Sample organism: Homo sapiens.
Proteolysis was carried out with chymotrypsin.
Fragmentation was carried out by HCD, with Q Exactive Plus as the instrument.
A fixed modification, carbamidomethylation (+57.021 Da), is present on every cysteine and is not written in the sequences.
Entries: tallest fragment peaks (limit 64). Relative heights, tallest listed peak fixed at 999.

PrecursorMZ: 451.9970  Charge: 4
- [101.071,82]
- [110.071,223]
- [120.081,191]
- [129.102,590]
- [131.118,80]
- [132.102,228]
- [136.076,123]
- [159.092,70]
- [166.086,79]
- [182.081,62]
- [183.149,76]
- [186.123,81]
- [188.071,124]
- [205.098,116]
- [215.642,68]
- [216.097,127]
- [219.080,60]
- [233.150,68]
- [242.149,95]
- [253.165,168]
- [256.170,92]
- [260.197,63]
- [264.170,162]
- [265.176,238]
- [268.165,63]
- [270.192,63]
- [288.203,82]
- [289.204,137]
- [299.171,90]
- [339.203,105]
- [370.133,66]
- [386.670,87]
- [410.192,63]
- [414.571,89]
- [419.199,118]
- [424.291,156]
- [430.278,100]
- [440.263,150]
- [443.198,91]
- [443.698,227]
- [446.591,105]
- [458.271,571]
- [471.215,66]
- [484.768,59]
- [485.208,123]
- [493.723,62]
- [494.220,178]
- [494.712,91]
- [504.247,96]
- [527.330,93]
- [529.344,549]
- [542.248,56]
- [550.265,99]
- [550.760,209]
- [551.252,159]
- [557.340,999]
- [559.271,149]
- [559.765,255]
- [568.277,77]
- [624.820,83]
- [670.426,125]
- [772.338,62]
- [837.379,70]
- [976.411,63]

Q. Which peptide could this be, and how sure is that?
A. LRTSVIQGIHTDHNTL
Confidence: 0.99

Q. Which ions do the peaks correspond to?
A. 557.34 (b5); 458.27 (b4); 529.34 (a5); 559.77 (y10-NH3++); 132.10 (y1); 110.07 (imm. H); 253.17 (b2-NH3); 440.26 (b4-H2O); 559.27 (y10-H2O++); 670.43 (b6); 419.20 (y7++); 430.28 (a4); 504.25 (y9++); 299.17 (int(IQG)); 624.82 (y11++); 101.07 (imm. Q); 186.12 (b3++); 568.28 (y10++); 837.38 (y7); 233.15 (y2); 410.19 (y7-H2O++); 270.19 (b2)

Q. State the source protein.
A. Complex III assembly factor LYRM7 (LYRM7, Q5U5X0), residues 66 to 81.

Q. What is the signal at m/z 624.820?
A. m/z: 624.820 | Ion: y11++ | Description: the last 11 residues (IQGIHTDHNTL), charge 2+